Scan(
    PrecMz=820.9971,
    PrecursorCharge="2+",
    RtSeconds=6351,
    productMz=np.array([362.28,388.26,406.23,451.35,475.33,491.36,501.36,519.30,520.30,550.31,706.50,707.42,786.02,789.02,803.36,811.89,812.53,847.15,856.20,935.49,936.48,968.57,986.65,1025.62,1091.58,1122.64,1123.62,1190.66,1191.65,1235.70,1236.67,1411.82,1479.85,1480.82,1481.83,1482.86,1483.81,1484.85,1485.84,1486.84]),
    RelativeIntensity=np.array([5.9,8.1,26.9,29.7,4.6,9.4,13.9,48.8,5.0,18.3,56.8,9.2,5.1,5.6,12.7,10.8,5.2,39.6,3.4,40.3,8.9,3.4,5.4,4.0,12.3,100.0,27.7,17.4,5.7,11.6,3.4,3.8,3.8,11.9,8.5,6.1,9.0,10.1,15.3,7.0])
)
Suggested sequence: (tmtpro)-TIPGFDGVVK(tmtpro) [0.99]
Mods: a TMTpro tag on the N-terminus and a TMTpro tag on K10 | Molecular formula: C64[13C]14H127N13[15N]4O20 | Mass error: +0.1 ppm | Intensity explained: 73% | Cleavages seen: 7 of 9 | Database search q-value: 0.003 | Protein match: Propionyl-CoA carboxylase alpha chain, mitochondrial (PCCA, P05165) | Residues: 191-200 | Specificity: one end was not made by the enzyme | Order taken from the database: F5-D6, G7-V8
Interpreted peaks: 406.23: b1; 451.35: y1; 491.36: a2; 501.36: b2-H2O; 519.30: b2; 520.30: b2 isotope; 550.31: y2; 706.50: y4; 707.42: y4 isotope; 811.89: p-H2O^2+; 935.49: b6; 936.48: b6 isotope; 968.57: y6; 1025.62: y7; 1091.58: b8; 1122.64: y8; 1123.62: y8 isotope; 1190.66: b9; 1191.65: b9 isotope; 1235.70: y9; 1236.67: y9 isotope

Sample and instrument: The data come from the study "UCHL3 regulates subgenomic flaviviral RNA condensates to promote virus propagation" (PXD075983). Source organism: Homo sapiens. Recorded for this sample: strain: HEK293; material: streptavidin pulldown of cell lysate; extract: biotinylated proteins (BASU proximity labelling, streptavidin enrichment); mixed conditions: ZIKV sfRNA-BoxB or control RNA motif, Zika virus or mock infection. enzyme=trypsin. The instrument was Q Exactive HF, and the fragmentation method was CID. The fragment scans are low resolution (about ±0.5 m/z).